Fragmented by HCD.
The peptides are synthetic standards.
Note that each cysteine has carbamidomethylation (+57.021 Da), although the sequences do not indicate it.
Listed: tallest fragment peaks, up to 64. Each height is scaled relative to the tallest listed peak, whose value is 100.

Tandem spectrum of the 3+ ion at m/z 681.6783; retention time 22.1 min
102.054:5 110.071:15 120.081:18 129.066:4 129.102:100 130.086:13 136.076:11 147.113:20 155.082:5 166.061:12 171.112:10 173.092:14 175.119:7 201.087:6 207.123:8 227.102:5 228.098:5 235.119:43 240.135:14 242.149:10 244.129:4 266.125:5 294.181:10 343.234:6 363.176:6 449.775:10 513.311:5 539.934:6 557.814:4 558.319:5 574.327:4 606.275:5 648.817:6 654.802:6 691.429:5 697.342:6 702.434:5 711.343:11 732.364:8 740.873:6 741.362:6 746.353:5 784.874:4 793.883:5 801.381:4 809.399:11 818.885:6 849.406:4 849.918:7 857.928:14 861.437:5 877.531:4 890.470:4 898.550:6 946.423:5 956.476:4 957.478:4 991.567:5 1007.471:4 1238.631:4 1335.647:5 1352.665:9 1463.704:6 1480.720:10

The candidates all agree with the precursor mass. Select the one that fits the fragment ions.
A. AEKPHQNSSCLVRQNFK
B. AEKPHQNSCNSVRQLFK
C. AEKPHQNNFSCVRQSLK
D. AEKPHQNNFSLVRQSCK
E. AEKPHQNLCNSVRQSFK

The answer is AEKPHQNSCNSVRQLFK, option B. b and y ions matched in the spectrum: 9 for A, 13 for B, 10 for C, 9 for D and 9 for E.

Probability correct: 99%
Fragment assignments: {"y1-18": 129.102, "y1": 147.113, "F immonium": 120.081, "H immonium": 110.071, "a2": 173.092, "y14(2+)": 857.928, "y1-17": 130.086, "y13(2+)": 809.399, "y2": 294.181, "y12": 1480.720, "y11": 1352.665, "y12-17(2+)": 732.364, "b14(2+)": 818.885, "b2": 201.087, "int. PHQ": 363.176, "y12(2+)": 740.873, "y12-17": 1463.704, "y8": 991.567, "E immonium": 102.054, "y11-17": 1335.647, "y5": 691.429, "y7": 877.531, "y14-17(2+)": 849.406, "y10": 1238.631}